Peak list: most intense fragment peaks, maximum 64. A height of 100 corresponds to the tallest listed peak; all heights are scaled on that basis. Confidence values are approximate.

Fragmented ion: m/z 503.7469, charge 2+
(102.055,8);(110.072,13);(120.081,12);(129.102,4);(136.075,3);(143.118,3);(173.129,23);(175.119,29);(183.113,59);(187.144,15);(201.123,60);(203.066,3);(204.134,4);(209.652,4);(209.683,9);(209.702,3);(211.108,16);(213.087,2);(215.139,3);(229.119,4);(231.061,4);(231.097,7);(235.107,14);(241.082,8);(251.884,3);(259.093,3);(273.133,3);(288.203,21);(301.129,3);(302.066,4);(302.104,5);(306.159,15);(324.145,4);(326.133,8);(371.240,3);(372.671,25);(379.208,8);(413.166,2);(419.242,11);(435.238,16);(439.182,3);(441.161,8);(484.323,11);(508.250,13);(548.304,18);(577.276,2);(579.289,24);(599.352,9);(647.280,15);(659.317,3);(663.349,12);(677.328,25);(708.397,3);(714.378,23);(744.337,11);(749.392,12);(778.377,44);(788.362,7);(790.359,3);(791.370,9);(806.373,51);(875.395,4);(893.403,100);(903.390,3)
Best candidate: ISEEEMLR
Estimated probability: 99%
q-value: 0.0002 | Order not shown by the fragments: none
Interpreted peaks:
ion	m/z
y1	175.12
y2	288.20
y3	419.24
y5	677.33
y6	806.37
y7	893.40
b2	201.12
y5-H2O	659.32
y6-H2O	788.36
y7-H2O	875.40
b2-H2O	183.11
a2	173.13
internal EE-CO	231.10
internal EE-H2O	241.08
internal EE	259.09
immonium E	102.06

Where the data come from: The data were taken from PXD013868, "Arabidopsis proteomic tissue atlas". Sample: Arabidopsis thaliana. Conditions of this sample: strain: Columbia-0; genotype: wild type. The digestion used trypsin. Precursors were fragmented using HCD; instrument: Q Exactive HF.